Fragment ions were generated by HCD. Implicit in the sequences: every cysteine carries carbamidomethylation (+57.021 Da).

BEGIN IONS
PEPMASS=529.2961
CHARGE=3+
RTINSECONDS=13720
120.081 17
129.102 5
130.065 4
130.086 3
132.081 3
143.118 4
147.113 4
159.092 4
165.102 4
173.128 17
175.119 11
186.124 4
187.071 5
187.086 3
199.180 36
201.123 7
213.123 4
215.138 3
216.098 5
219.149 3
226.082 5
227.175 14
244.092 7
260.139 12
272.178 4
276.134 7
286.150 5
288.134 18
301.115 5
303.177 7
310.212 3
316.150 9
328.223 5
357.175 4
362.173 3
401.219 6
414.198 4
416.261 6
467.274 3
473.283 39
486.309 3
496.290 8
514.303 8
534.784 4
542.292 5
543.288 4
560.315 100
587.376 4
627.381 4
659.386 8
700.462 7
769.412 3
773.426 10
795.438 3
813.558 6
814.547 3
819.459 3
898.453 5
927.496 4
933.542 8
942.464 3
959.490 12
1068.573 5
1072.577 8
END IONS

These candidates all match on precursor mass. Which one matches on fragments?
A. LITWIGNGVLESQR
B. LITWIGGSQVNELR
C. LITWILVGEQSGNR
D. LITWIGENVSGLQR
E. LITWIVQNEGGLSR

LITWIGENVSGLQR (D). Matched b and y ions per candidate: 8 for A, 7 for B, 7 for C, 14 for D and 7 for E.

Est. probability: 0.99
Assignments:
ion	m/z
y1	175.119
y2	303.177
y3	416.261
y4	473.283
y5	560.315
y6	659.386
y7	773.426
y9	959.490
y10	1072.577
b2	227.175
b3	328.223
b4	514.303
b5	627.381
b8	927.496
y2-17	286.150
y5-17	543.288
y9-17	942.464
b3-18	310.212
b4-18	496.290
b7-18	795.438
a2	199.180
a4	486.309
internal GE	187.071
internal IT	215.138
internal EN-28	216.098
internal EN-18	226.082
internal EN	244.092
internal TW-28	260.139
internal TW	288.134
internal GEN	301.115
internal ITW	401.219
internal IGEN	414.198
immonium W	159.092